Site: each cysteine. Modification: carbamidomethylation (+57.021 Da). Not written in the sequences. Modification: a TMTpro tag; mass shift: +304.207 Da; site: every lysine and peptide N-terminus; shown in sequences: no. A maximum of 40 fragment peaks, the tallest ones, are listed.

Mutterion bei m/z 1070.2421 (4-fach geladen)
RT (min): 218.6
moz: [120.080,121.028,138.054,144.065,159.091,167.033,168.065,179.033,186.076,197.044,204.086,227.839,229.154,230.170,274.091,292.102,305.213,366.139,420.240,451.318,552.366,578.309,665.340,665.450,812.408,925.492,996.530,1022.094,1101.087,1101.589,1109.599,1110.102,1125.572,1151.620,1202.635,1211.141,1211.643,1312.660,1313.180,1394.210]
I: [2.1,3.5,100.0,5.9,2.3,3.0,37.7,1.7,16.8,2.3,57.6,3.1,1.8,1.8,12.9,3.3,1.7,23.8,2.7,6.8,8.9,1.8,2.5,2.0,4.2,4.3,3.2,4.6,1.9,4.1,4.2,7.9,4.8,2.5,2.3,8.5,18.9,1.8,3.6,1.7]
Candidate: DASSFLAEWQNITK with an N-glycan of about 2060 Da, composition not settled (good, 90%)
Identified fragments: 120.080 imm. F; 138.054 oxonium HexNAc fragment; 144.065 oxonium HexNAc fragment; 159.091 imm. W; 168.065 oxonium HexNAc-2H2O; 186.076 oxonium HexNAc-H2O; 204.086 oxonium HexNAc; 274.091 oxonium NeuAc-H2O; 292.102 oxonium NeuAc; 305.213 cleaved tag; 366.139 oxonium HexHexNAc; 420.240 b1; 451.318 y1; 552.366 y2; 578.309 b3; 665.340 b4; 665.450 y3; 812.408 b5; 925.492 b6; 996.530 b7; 1109.599 Y0^2; 1110.102 Y0^2 iso1; 1125.572 b8; 1211.141 Y1^2; 1211.643 Y1^2 iso1

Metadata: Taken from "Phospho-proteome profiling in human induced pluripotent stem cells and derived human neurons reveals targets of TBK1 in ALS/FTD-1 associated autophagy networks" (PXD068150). Species of origin: Homo sapiens. Experimental condition: method: TMTpro 18-plex, Orbitrap HCD MS2. The sample was digested using trypsin. Precursor fragmentation: HCD.